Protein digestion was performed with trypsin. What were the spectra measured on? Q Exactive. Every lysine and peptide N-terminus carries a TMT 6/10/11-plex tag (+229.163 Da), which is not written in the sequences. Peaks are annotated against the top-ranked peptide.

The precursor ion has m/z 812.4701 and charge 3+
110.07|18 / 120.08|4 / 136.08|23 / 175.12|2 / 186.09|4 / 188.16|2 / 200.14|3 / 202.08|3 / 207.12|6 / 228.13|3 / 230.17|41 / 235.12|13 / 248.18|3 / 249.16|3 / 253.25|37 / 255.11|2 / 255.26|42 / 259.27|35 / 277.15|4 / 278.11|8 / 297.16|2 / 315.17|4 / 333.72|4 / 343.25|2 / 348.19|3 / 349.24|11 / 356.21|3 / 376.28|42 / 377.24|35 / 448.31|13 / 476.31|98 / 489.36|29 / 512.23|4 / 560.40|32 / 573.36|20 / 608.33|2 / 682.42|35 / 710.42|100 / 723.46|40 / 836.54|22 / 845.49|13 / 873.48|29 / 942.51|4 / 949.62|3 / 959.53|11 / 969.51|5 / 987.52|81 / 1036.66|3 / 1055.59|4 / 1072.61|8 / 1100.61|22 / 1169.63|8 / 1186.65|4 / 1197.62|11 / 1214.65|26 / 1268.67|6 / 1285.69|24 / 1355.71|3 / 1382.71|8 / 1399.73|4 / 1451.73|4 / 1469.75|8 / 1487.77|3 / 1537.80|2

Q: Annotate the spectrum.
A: imm H 110.07, imm F 120.08, imm Y 136.08, internal NA 186.09, internal NL-CO 200.14, internal NS 202.08, internal PH-CO 207.12, internal NL 228.13, whole tag 230.17, internal PH 235.12, internal IY-CO 249.16, internal IY 277.15, internal YN 278.11, internal NSI-H2O 297.16, internal NSI 315.17, internal IYA 348.19, a1 349.24, y1 376.28, b1 377.24, a2 448.31, b2 476.31, y2 489.36, internal PHYN 512.23, y3 560.40, b3 573.36, a4 682.42, b4 710.42, y4 723.46, y5 836.54, a5 845.49, b5 873.48, y6 949.62, a6 959.53, b6-H2O 969.51, b6 987.52, y7 1036.66, a7 1072.61, b7 1100.61, a8 1186.65, b8-NH3 1197.62, b8 1214.65, b9-NH3 1268.67, b9 1285.69, b10-NH3 1382.71, b10 1399.73

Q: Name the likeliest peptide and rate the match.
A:
  FVPHYNLNANSIIYALK, 99%

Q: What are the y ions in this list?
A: y1, y2, y3, y4, y5, y6 and y7.

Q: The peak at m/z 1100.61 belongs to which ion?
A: The peak at m/z 1100.61 belongs to b7, i.e. the first 7 residues (FVPHYNL), charge 1+.

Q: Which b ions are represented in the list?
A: b1, b2, b3, b4, b5, b6, b7, b8, b9 and b10.

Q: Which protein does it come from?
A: Legumin A2 (LEGA2, P15838, Pisum sativum), residues 395 to 411; the same sequence is also encoded elsewhere (other genes: 5).